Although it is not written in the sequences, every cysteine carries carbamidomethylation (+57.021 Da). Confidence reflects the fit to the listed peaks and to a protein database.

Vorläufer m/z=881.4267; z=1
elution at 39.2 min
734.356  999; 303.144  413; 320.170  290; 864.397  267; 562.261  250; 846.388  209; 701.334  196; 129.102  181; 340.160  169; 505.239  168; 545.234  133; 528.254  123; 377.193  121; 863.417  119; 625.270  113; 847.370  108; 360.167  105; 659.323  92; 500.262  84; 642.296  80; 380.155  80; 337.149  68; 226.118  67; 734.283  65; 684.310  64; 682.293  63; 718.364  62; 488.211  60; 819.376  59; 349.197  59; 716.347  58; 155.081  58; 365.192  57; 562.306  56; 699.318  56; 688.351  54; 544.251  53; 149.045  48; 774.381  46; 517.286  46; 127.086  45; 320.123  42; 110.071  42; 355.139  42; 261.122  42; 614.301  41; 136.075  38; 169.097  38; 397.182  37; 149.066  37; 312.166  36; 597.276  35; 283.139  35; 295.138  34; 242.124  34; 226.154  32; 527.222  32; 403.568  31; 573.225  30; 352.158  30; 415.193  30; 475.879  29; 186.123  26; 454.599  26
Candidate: YRGPANGF
Confidence in the match: 99%
Competing matches: none
Modified residues: none | Elemental formula: C40H56N12O11 | Explained intensity: 41% | Backbone bonds with an ion: 6 of 7 | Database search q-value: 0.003 | Taxon: Homo sapiens | Residues the ladder does not order: P4-A5
Annotation:
337.15	y3
505.24	y5
562.26	y6
718.36	y7
320.17	b2
377.19	b3
659.32	b6
716.35	b7
488.21	y5-NH3
545.23	y6-NH3
701.33	y7-NH3
528.25	b5-NH3
642.30	b6-NH3
699.32	b7-NH3
349.20	a3
688.35	a7
863.42	precursor-H2O
864.40	precursor-NH3
226.12	GPA internal
283.14	PAN internal
340.16	GPAN internal
136.08	imm(Y)

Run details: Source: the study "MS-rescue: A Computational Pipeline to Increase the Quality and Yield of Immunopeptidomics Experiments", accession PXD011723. The sample is from Homo sapiens. The sample: strain: Jurkat; material: cells; health: T-cell acute lymphoblastic leukemia; treatment: lysis with Triton X-100; dose: 0.113% (w/v); detergent concentration: high relative to critical micelle concentration; extract: HLA class I immunoprecipitation (W6/32); fraction: pooled odd fractions. Note that the peptides were measured with no protease digestion. Instrument: Orbitrap Fusion Lumos.